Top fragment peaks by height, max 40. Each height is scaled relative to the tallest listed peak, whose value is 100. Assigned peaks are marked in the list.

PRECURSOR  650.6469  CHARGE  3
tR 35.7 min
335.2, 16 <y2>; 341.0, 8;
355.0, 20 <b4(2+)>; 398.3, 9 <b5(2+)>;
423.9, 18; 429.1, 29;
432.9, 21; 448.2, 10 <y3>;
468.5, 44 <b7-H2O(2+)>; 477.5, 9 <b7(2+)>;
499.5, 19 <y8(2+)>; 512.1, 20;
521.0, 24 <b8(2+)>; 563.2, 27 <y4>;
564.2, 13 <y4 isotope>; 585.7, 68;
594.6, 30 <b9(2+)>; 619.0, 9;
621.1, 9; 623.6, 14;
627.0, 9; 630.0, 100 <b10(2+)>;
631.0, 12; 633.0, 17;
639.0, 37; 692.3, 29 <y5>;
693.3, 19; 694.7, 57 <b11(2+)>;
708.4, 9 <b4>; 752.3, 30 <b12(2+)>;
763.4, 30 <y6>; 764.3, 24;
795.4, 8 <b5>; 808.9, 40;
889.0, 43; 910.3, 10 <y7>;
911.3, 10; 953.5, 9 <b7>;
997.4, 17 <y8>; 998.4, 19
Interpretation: [+229.1629]-HLEVSSASM[+15.9949]AEDLC[+57.0215]R
Probability correct: 0.99
PTMs: a TMT 6/10/11-plex tag on the N-terminus, oxidation on M9 and carbamidomethylation on C14 | Formula: C76[13C]4H133N22[15N]O29S2 | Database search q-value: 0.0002 | Taxon: Homo sapiens

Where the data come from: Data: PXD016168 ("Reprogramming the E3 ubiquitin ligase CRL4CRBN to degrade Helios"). The sample was taken from Homo sapiens. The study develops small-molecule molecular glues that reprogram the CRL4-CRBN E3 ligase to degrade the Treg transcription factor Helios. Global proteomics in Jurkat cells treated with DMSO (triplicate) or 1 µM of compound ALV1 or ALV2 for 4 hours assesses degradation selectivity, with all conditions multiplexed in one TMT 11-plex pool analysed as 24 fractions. Conditions of this sample: run type: fraction series; strain: Jurkat; material: cells; health: T-cell acute lymphoblastic leukemia cell line; time: 4 hours; tmt channels: vehicle (DMSO) x3, ALV1 1 µM, ALV2 1 µM; fraction: 5. Cleaved with trypsin. Instrument: Orbitrap Fusion Lumos, CID. Fragment tolerance: 0.5 m/z.